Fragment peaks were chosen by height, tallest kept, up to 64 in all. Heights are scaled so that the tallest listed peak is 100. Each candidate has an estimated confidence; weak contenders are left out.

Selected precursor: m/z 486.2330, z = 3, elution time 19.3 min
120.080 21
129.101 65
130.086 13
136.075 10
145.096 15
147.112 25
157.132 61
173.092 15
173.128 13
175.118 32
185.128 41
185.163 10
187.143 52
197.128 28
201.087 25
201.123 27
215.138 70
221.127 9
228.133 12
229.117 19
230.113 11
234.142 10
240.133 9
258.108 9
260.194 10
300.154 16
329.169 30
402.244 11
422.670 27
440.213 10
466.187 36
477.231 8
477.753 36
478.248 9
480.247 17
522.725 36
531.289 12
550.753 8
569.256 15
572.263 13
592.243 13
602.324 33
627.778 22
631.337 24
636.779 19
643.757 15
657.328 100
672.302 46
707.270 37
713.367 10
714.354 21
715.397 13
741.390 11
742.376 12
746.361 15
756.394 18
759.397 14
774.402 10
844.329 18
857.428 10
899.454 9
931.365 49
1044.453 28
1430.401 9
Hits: {"LAEVLSHDEQC(cam)R": 0.99}
Mods: carbamidomethylation on C11 | Monoisotopic mass: 1455.6776 Da | Matched intensity: 34% | Bonds covered: 9 of 11 | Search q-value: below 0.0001 | Protein's organism: Caenorhabditis elegans | Precursor neutral mass: 1455.677 Da | Residues whose order the peaks leave open: E9-C11
Peaks accounted for:
ion	m/z
a2	157.13
y1	175.12
b2	185.13
internal AEV	300.15
y6++	422.67
y7++	466.19
y8++	522.73
y9++	572.26
y4	592.24
y10-H2O++	627.78
y10++	636.78
y11++	672.30
y5	707.27
y6	844.33
y7	931.37
y8	1044.45

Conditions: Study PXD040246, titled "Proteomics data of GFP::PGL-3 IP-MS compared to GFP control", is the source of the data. Derived from Caenorhabditis elegans. Conditions of this sample: material: embryos; treatment: heat stress (26 °C); extract: GFP-Trap immunoprecipitation. Digestion enzyme: trypsin. The spectra come from Orbitrap Exploris 480, and fragmentation was by HCD.